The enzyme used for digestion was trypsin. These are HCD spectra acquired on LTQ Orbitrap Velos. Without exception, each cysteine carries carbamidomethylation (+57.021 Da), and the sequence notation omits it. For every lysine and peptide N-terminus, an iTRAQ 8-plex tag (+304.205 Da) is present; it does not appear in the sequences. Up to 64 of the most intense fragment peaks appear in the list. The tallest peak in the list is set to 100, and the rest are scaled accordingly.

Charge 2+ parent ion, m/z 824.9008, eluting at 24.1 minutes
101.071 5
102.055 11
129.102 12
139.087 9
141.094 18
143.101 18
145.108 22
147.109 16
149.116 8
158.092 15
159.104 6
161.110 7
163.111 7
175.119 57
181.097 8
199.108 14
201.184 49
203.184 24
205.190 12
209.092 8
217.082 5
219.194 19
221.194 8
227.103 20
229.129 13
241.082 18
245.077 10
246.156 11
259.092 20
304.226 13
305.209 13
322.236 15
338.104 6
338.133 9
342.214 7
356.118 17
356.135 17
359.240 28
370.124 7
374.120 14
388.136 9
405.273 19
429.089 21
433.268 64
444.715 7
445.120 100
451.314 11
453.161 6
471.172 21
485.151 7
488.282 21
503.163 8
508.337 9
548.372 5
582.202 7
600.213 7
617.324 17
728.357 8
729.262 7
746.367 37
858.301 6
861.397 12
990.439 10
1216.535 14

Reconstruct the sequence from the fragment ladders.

The 2+ precursor ion, m/z 824.9008, has neutral mass 1647.787 Da.

y series, C-terminal end first, starting from the mass of water plus a proton (19.018):
y1 175.119: +156.101 = R
y2 246.156: +71.037 = A
y3 359.240: +113.084 = L/I
y4 488.282: +129.042 = E
y5 617.324: +129.042 = E
y6 746.367: +129.043 = E
y7 861.397: +115.030 = D
y8 990.439: +129.042 = E
y10 1216.535: +226.096 = a gap (could be E + P, in either order)
Subtracting the last y ion from MH+: 432.26 = Q with the terminal +304.21

The steps fix Q(226.096 Da)EDEEELAR, where a mass stands for residues that they leave open. I and L are not distinguished.

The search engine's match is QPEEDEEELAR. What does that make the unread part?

226.096 Da is PE, whose residues add up to 226.095.
The whole peptide comes to 1647.789 Da, against 1647.787 measured.

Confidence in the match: firm
Matched peaks:
101.071 → Imm-Q
102.055 → Imm-E
158.092 → y1-NH3
175.119 → y1
229.129 → y2-NH3
246.156 → y2
305.209 → intact tag
342.214 → y3-NH3
359.240 → y3
370.124 → internal-EEE-H2O
374.120 → internal-EED
388.136 → internal-EEE
405.273 → a1
433.268 → b1
471.172 → internal-PEED
488.282 → y4
503.163 → internal-EEDE
600.213 → internal-PEEDE
617.324 → y5
728.357 → y6-H2O
729.262 → internal-PEEDEE
746.367 → y6
861.397 → y7
990.439 → y8
1216.535 → y10